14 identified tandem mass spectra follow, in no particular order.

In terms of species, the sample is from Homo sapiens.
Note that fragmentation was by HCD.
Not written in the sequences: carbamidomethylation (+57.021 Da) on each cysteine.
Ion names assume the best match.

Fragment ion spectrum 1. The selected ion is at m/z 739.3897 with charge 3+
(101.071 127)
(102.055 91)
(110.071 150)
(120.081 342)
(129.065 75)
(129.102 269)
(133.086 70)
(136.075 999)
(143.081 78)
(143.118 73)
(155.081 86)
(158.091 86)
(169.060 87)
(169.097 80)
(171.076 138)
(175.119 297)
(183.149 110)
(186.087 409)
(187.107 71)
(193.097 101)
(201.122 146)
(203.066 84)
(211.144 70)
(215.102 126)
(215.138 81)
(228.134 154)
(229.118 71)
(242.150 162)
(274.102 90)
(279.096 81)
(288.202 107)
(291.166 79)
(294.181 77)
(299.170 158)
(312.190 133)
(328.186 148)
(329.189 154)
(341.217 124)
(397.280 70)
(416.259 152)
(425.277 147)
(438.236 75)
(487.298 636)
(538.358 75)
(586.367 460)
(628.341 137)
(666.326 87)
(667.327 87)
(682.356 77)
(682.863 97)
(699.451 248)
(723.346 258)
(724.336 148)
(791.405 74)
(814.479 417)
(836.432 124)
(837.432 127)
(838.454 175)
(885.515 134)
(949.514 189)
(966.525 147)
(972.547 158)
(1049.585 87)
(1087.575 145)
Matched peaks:
ion	m/z
y1	175.119
y2	288.202
y3	416.259
y4	487.298
y5	586.367
y6	699.451
y7	814.479
y8	885.515
y9	972.547
y10	1087.575
b2	211.144
b3	312.190
b4	425.277
b5	538.358
b10	966.525
y1-17	158.091
b3-18	294.181
a2	183.149
a4	397.280
internal AG	129.065
internal NA	186.087
internal DL-28	201.122
internal DS	203.066
internal TI	215.138
internal DL	229.118
internal QL	242.150
internal DSA	274.102
internal YD	279.096
internal VAQ	299.170
internal DLV	328.186
imm. Q	101.071
imm. Y	136.075
Sequence: LPTIIADNAGYDSADLVAQLR
Probability correct: 99%
Error: -0.5 ppm
Intensity explained: 61%
Backbone bonds with an ion: 15 of 20
Residues the ladder does not order: L1-P2, A6-G10

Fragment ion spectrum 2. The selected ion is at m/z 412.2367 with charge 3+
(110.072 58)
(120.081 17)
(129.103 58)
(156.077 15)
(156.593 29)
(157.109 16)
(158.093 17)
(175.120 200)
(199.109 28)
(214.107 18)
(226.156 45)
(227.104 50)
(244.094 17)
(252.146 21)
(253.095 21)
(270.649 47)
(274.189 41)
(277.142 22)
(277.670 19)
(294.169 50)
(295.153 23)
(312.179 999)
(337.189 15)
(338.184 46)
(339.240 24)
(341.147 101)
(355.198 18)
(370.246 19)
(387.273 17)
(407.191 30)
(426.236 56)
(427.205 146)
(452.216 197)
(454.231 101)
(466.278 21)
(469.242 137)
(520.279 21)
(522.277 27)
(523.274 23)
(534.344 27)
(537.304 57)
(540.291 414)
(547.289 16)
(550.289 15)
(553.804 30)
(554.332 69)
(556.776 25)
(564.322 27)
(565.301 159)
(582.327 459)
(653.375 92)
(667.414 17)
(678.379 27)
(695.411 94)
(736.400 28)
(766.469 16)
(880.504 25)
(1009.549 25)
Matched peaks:
ion	m/z
y1	175.120
y2	312.179
y2^2	156.593
y3	427.205
y3^2	214.107
y4	540.291
y4^2	270.649
y5	653.375
y7	880.504
y8	1009.549
y9^2	553.804
b2	226.156
b3	355.198
b4	469.242
b5	582.327
b6	695.411
y1-18	157.109
y1-17	158.093
y2-18	294.169
y2-17	295.153
y4-18	522.277
b3-18	337.189
b4-17	452.216
b5-18	564.322
b5-17	565.301
b6-17	678.379
a5	554.332
a6	667.414
internal PE-28	199.109
internal PE	227.104
internal EN	244.094
internal DH	253.095
internal PEN	341.147
internal PENL	454.231
imm. H	110.072
Sequence: KPENLILDHR
Probability correct: 99%
Error: +4.3 ppm
Intensity explained: 86%
Backbone bonds with an ion: 9 of 9
Residues the ladder does not order: none

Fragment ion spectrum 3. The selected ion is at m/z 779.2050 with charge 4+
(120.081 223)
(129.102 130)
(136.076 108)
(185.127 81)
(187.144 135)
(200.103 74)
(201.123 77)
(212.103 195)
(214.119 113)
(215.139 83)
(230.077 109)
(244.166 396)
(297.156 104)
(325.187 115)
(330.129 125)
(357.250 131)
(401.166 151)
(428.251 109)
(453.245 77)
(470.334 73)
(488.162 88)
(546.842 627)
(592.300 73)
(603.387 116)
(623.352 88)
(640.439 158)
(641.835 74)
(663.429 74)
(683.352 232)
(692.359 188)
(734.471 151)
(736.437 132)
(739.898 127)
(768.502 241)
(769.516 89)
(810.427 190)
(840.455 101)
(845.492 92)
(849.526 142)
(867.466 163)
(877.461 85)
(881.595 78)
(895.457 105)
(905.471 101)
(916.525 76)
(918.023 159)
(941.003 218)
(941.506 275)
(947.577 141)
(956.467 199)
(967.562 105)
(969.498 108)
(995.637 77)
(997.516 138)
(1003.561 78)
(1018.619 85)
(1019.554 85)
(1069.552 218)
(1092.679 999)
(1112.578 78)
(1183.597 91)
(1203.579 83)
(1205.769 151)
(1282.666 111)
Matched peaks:
ion	m/z
y2	244.166
y3	357.250
y4	470.334
y6	640.439
y7	768.502
y10	1092.679
y10^2	546.842
y11	1205.769
y11^2	603.387
b2	230.077
b4	488.162
b8	956.467
b9	1069.552
b11	1183.597
b11^2	592.300
b12	1282.666
b12^2	641.835
b13^2	692.359
b18^2	905.471
y1-18	129.102
b13-18^2	683.352
b14-18^2	739.898
internal IA	185.127
internal TI-28	187.144
internal AQ	200.103
internal VT	201.123
internal PN	212.103
internal GGV	214.119
internal TI	215.139
internal LPN	325.187
internal PNIQ	453.245
internal PNIQAV	623.352
Sequence: NDEELNKLLGGVTIAQGGVLPNIQAVLLPK
Probability correct: 90%
Error: +13.2 ppm
Intensity explained: 59%
Backbone bonds with an ion: 15 of 29
Residues the ladder does not order: N1-D2, L5-L8, I14-G18, P21-I23, A25-V26, P29-K30

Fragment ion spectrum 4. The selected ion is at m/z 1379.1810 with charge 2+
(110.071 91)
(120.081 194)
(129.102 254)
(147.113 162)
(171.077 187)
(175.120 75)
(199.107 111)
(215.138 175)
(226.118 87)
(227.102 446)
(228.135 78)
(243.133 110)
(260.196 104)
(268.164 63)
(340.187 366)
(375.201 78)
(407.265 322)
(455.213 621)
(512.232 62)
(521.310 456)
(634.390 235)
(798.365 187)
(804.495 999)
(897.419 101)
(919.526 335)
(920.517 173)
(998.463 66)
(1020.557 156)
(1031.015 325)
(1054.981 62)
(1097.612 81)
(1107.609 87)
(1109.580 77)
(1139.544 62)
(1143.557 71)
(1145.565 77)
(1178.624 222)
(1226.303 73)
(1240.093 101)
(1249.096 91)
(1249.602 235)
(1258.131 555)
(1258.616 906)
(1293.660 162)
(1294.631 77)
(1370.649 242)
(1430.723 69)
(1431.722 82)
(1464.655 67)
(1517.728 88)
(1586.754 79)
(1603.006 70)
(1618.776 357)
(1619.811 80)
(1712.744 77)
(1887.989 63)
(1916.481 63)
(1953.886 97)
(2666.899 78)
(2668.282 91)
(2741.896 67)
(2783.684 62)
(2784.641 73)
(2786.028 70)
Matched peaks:
ion	m/z
y1	147.113
y2	260.196
y3	407.265
y4	521.310
y5	634.390
y7	804.495
y8	919.526
y9	1020.557
y10	1107.609
y11	1178.624
y12	1293.660
y13	1430.723
y15	1618.776
y20^2	1031.015
y24^2	1258.131
b2	243.133
b3	340.187
b11	1139.544
b19	1953.886
b24^2	1249.602
y1-18	129.102
y24-18^2	1249.096
a2	215.138
parent-17^2	1370.649
internal EP-28	199.107
internal EP	227.102
internal QV	228.135
internal INF	375.201
internal PELD	455.213
internal PELDG	512.232
imm. H	110.071
imm. F	120.081
y13 iso1	1431.722
Sequence: IEPELDGSAQVTSHDASTN[+0.9840]GLINFIK
Probability correct: 99%
Error: -1.1 ppm
Intensity explained: 69%
Backbone bonds with an ion: 16 of 25
Residues the ladder does not order: I1-E2, E4-D6, G7-V11, T12-S13, G20-L21

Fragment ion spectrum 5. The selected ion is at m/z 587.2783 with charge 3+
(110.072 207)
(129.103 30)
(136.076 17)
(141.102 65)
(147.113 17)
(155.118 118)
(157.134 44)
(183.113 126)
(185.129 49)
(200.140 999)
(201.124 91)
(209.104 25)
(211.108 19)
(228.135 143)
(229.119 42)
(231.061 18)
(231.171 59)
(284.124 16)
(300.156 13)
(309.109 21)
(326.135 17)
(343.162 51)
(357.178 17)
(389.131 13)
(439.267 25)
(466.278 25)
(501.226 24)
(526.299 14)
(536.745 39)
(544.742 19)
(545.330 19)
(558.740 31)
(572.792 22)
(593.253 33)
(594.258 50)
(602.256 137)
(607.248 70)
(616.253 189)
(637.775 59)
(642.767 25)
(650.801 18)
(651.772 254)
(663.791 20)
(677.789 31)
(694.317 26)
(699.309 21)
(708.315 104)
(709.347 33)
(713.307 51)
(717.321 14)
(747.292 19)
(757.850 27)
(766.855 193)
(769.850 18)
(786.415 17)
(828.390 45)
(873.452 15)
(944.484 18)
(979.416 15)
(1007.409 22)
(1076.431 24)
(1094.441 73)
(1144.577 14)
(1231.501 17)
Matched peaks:
ion	m/z
y2	231.171
y4	439.267
y5	526.299
y7	786.415
y10	1144.577
y10^2	572.792
y13^2	709.347
y14^2	766.855
b2	228.135
b3	343.162
b6	616.253
y14-18^2	757.850
b2-17	211.108
b3-17	326.135
a2	200.140
internal AL-28	157.134
internal AL	185.129
internal ID-28	201.124
internal HA	209.104
internal ID	229.119
internal DD	231.061
internal DDGT	389.131
imm. H	110.072
imm. Y	136.076
Sequence: NIDDGTSDRPYSHALV
Probability correct: 90%
Error: -2.4 ppm
Intensity explained: 57%
Backbone bonds with an ion: 7 of 15
Residues the ladder does not order: N1-I2, D4-T6, S7-R9, P10-Y11, H13-A14, L15-V16

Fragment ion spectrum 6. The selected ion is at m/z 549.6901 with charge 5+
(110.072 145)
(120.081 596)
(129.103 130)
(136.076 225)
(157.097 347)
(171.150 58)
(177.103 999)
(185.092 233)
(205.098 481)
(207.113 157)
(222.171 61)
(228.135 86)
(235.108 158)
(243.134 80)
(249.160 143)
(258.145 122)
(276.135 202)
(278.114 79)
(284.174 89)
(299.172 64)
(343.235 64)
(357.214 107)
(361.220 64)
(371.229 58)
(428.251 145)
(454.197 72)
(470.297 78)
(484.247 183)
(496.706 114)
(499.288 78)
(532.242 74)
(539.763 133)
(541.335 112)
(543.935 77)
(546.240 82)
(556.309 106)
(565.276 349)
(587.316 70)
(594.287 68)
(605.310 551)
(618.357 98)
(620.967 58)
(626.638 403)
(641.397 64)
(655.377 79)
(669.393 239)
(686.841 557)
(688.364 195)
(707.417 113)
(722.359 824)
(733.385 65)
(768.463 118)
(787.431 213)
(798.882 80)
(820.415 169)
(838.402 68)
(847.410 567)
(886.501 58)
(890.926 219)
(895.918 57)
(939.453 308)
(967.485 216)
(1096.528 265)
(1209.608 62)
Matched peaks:
ion	m/z
y2	284.174
y5	587.316
y6	688.364
y7	787.431
y8	886.501
y13^2	798.882
y14^2	847.410
y14^3	565.276
y15^2	890.926
y15^3	594.287
y16^2	939.453
y16^3	626.638
b3	258.145
b4	371.229
b5	470.297
b6	541.335
b8	669.393
b9	768.463
y1-18	129.103
y14-18^2	838.402
a4	343.235
a8	641.397
internal AGV	228.135
internal VAAG	299.172
internal SGLV	357.214
imm. H	110.072
imm. F	120.081
Sequence: ISGLVAAGVVPSPFEHCHVVTTTTHK
Probability correct: 99%
Error: +0.9 ppm
Intensity explained: 38%
Backbone bonds with an ion: 15 of 25
Residues the ladder does not order: I1-G3, A7-G8, F14-H18, H25-K26
Probably mixed in: GFAYIEFSDKESVR (3+), giving b2 205.098, b3 276.135, y3 361.220, y5 618.357, y6 733.385, y7 820.415, y8 967.485, y9 1096.528, y10 1209.608

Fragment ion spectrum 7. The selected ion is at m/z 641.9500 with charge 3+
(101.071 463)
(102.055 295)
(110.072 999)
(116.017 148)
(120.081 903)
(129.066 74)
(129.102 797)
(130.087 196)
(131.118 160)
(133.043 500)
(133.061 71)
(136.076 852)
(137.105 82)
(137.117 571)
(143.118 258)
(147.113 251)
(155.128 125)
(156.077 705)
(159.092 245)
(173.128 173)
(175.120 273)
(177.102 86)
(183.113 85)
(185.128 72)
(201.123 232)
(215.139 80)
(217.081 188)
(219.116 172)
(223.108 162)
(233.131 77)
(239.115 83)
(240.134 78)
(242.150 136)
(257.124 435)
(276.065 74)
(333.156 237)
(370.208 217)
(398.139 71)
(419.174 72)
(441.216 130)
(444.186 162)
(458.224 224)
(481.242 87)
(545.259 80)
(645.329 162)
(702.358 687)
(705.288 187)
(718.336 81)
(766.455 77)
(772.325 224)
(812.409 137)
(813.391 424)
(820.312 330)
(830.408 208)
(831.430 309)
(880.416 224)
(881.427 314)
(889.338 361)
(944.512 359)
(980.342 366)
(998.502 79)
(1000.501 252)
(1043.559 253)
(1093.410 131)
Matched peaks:
ion	m/z
y1	156.077
y2	257.124
y2^2	129.066
y3	370.208
y5	645.329
y6	702.358
y7	830.408
b4	458.224
b5	545.259
b6	705.288
b7	820.312
b8	980.342
y2-18	239.115
y4-17	481.242
y7-18	812.409
y7-17	813.391
b2-18	240.134
internal QGF	333.156
imm. Q	101.071
imm. E	102.055
imm. H	110.072
imm. F	120.081
imm. C(cam)	133.043
Sequence: KEAESCDCLQGFQLTH as its M+1 isotope
Probability correct: 90%
Intensity explained: 48%
Backbone bonds with an ion: 11 of 15
Residues the ladder does not order: K1-E4, F12-Q13

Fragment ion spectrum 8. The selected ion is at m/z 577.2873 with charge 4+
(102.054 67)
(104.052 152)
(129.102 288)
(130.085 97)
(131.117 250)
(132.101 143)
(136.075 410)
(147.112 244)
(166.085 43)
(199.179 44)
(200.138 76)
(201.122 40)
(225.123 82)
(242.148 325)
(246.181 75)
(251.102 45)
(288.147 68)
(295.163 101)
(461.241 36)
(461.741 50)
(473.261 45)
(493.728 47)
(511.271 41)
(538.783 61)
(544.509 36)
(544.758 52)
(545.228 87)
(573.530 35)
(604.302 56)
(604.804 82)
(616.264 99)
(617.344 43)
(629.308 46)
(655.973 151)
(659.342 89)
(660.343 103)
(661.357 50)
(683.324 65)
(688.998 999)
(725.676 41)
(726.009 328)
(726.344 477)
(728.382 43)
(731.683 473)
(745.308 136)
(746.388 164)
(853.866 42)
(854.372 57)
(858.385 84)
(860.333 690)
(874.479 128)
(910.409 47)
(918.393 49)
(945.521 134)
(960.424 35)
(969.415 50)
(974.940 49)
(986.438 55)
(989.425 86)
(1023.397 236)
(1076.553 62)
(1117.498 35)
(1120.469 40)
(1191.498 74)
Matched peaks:
ion	m/z
y1	147.112
y2	246.181
y5	617.344
y6	746.388
y7	874.479
y8	945.521
y8^2	473.261
y9	1076.553
y9^2	538.783
y10^2	604.302
y16^3	655.973
y17^3	688.998
y18^3	731.683
b2	242.148
y1-18	129.102
y1-17	130.085
y6-18	728.382
y16-17^2	974.940
b2-17	225.123
internal AK	200.138
imm. E	102.054
imm. M	104.052
y10^2 iso1	604.804
Sequence: LQVSRQEEEMMAKEEELVK
Probability correct: 99%
Error: -4.0 ppm
Intensity explained: 46%
Backbone bonds with an ion: 11 of 18
Residues the ladder does not order: S4-E9, E15-L17

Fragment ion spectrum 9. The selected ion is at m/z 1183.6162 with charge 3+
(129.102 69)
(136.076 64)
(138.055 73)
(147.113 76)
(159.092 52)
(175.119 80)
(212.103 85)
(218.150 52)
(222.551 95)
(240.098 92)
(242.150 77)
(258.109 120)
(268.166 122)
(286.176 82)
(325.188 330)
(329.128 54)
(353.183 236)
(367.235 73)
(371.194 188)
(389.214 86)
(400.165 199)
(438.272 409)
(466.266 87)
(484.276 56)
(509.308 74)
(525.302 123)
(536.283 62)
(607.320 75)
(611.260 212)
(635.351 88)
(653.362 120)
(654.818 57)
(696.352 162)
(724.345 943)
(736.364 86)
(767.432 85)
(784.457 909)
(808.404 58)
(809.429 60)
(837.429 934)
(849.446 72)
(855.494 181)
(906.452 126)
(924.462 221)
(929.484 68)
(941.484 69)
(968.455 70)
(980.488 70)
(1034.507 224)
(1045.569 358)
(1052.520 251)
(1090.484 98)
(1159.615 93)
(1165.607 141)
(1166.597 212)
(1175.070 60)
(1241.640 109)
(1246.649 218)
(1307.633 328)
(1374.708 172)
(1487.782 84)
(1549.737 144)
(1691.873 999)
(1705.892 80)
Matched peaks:
ion	m/z
y1	147.113
y2	218.150
y4	389.214
y5	536.283
y6	607.320
y7	736.364
y8	849.446
y10	1045.569
y11	1159.615
y12	1246.649
y13	1374.708
y14	1487.782
y17^2	929.484
b9	906.452
y1-18	129.102
b16-17^2	837.429
internal VAA	242.150
internal EQL-18	353.183
internal EQL	371.194
internal EQLL	484.276
imm. Y	136.076
Sequence: YVAAVCGKGEQVNSVKEQLLQSNPVLEAFGNAK as its M+1 isotope
Probability correct: 90%
Intensity explained: 29%
Backbone bonds with an ion: 14 of 32
Residues the ladder does not order: Y1-G9, E10-K16, E17-L19, P24-V25, G30-N31

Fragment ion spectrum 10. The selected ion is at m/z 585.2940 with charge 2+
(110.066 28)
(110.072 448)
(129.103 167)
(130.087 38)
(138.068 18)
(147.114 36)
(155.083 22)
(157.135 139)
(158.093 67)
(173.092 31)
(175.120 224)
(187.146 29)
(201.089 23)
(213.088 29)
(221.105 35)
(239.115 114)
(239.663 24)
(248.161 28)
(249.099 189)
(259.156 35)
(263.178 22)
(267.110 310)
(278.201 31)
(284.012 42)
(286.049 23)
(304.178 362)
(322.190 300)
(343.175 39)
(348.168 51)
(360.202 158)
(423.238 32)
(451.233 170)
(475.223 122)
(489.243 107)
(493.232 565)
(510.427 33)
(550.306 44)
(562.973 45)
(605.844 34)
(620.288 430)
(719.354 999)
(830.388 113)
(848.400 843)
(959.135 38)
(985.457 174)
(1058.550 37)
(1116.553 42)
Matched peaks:
ion	m/z
y1	175.120
y3	360.202
y4	489.243
y5	620.288
y6	719.354
y7	848.400
y8	985.457
y8^2	493.232
b3	322.190
b4	451.233
b5	550.306
y1-17	158.093
y3-17	343.175
y7-18	830.388
b3-18	304.178
a2	157.135
a4	423.238
internal HE-28	239.115
internal HE-18	249.099
internal HE	267.110
imm. H	110.072
Sequence: AIHEVMEQGR
Probability correct: 99%
Error: +6.5 ppm
Intensity explained: 85%
Backbone bonds with an ion: 7 of 9
Residues the ladder does not order: A1-I2, Q8-G9

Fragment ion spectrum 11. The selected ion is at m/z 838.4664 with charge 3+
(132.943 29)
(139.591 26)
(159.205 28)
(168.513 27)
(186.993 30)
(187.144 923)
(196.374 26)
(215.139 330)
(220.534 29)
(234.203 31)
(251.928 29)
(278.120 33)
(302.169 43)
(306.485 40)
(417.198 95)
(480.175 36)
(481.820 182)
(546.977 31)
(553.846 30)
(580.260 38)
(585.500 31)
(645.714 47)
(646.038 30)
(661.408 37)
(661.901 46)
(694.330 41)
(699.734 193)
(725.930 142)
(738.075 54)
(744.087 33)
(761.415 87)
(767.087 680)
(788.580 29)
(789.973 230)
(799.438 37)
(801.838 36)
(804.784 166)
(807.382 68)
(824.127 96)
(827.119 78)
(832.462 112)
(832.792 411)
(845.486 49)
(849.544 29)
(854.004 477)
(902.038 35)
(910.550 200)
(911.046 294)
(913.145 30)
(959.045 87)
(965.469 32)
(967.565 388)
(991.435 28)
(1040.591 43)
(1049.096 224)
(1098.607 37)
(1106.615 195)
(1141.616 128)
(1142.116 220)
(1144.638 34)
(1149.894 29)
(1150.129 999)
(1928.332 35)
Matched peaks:
ion	m/z
y12^2	661.408
y13^2	725.930
y14^2	789.973
y15^2	854.004
y16^2	910.550
y17^2	967.565
y18^2	1049.096
y19^2	1106.615
y19^3	738.075
y20^2	1150.129
y20^3	767.087
y21^3	804.784
b2	215.139
b3	302.169
b4	417.198
b5	580.260
b7	807.382
y15-17^2	845.486
y16-17^2	902.038
y17-17^2	959.045
y18-17^2	1040.591
y20-17^2	1141.616
a2	187.144
parent-18^3	832.462
parent-17^3	832.792
internal SDYN	480.175
y16^2 iso1	911.046
y20-17^2 iso1	1142.116
Sequence: TLSDYNIQKESTLHLVLRLRGG
Probability correct: 90%
Error: +0.5 ppm
Intensity explained: 81%
Backbone bonds with an ion: 10 of 21
Residues the ladder does not order: S11-G22

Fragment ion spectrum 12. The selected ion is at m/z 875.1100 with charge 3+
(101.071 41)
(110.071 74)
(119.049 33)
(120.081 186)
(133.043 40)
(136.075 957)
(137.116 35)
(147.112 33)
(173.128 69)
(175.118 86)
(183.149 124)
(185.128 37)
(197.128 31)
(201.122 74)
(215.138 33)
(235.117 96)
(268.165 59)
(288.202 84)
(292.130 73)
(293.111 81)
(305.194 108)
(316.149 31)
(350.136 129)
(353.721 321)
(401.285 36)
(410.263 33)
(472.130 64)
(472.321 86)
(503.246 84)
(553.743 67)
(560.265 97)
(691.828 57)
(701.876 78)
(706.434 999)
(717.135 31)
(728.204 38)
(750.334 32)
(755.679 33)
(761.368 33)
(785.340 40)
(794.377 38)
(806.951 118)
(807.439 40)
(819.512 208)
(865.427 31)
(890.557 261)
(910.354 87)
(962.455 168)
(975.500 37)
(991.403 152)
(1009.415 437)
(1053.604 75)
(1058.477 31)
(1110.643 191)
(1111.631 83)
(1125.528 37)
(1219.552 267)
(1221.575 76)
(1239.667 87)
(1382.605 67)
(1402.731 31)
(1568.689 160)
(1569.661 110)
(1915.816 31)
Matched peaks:
ion	m/z
y1	175.118
y2	288.202
y3	401.285
y4	472.321
y5^2	305.194
y6	706.434
y6^2	353.721
y7	819.512
y7^2	410.263
y8	890.557
y9	1053.604
y10	1110.643
y11	1239.667
y12	1402.731
y12^2	701.876
y14^2	806.951
b12	1221.575
internal VT-28	173.128
internal AL	185.128
internal VP	197.128
internal VT	201.122
internal PH	235.117
internal GYA	292.130
internal YE	293.111
internal YEG	350.136
internal PIYE	503.246
imm. H	110.071
imm. Y	136.075
Sequence: [+42.0106]-DSGDGVTHTVPIYEGYALPHAILR
Probability correct: 99%
Error: +0.1 ppm
Intensity explained: 61%
Backbone bonds with an ion: 13 of 23
Residues the ladder does not order: D1-V10, P11-I12

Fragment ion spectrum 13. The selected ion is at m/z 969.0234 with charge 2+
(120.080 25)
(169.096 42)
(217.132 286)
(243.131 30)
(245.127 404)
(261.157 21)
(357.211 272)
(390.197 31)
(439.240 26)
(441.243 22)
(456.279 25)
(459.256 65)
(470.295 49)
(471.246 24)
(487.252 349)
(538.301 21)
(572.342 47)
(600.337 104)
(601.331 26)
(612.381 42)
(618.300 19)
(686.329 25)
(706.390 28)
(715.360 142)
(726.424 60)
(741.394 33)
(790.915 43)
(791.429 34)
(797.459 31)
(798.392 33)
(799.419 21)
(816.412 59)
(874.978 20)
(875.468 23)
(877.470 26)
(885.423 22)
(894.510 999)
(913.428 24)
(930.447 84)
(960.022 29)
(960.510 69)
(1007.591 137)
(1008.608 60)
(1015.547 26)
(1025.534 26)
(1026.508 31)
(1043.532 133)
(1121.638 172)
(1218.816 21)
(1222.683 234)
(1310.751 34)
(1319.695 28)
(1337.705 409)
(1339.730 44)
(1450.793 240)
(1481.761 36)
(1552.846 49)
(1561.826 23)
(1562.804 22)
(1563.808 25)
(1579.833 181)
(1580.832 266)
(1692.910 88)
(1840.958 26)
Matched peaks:
ion	m/z
y4	357.211
y5	456.279
y6	612.381
y7	726.424
y8	797.459
y9	894.510
y10	1007.591
y11	1121.638
y12	1222.683
y13	1337.705
y14	1450.793
y15	1579.833
y16	1692.910
b2	245.127
b4	487.252
b5	600.337
b6	715.360
b7	816.412
b8	930.447
b9	1043.532
b13	1481.761
b13^2	741.394
b14	1580.832
b14^2	790.915
y9-17^2	439.240
y13-18	1319.695
y15-18	1561.826
b7-18	798.392
b8-17	913.428
b9-18	1025.534
b9-17	1026.508
b14-18	1562.804
b14-17	1563.808
a2	217.132
a4	459.256
a5	572.342
a14	1552.846
parent-18^2	960.022
parent-17^2	960.510
internal PA	169.096
internal LE	243.131
internal FL	261.157
imm. F	120.080
Sequence: PFLELDTNLPANRVPAGL
Probability correct: 99%
Error: -4.9 ppm
Intensity explained: 90%
Backbone bonds with an ion: 13 of 17
Residues the ladder does not order: P1-F2, P15-L18

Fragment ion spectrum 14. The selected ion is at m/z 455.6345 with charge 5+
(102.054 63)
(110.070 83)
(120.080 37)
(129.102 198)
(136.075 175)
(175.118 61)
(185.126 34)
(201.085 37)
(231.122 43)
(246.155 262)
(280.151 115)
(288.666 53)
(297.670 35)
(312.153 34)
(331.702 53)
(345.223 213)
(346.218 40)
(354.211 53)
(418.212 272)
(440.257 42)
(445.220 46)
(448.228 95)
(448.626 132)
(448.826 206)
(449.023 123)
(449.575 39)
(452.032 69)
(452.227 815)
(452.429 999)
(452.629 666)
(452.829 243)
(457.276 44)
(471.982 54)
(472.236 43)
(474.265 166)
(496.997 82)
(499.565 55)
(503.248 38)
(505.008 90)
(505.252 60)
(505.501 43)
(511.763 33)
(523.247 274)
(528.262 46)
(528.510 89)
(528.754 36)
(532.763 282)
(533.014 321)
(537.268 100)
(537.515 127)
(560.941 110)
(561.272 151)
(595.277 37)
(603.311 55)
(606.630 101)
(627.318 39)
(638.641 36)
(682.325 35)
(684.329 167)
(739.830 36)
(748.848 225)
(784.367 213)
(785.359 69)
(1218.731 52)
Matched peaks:
ion	m/z
y1	175.118
y2	246.155
y3	345.223
y4	474.265
y5	603.311
y10^3	418.212
y11^2	684.329
y12^2	748.848
y12^3	499.565
y13^2	784.367
y13^3	523.247
y14^3	560.941
y15^3	606.630
b4	457.276
b5^2	297.670
b6^2	354.211
b9^2	511.763
b3-17	312.153
b5-18^2	288.666
b9-17^2	503.248
b12-17^2	682.325
parent-18^5	452.032
parent-17^5	452.227
internal IA	185.126
internal EA	201.085
imm. E	102.054
imm. H	110.070
imm. Y	136.075
parent-17^5 iso1	452.429
parent-17^5 iso2	452.629
parent-17^5 iso3	452.829
y14^3 iso1	561.272
Sequence: KEAKHIAEDSDRKYEEVAR
Probability correct: 99%
Error: -1.7 ppm
Intensity explained: 67%
Backbone bonds with an ion: 11 of 18
Residues the ladder does not order: K1-K4, S10-Y14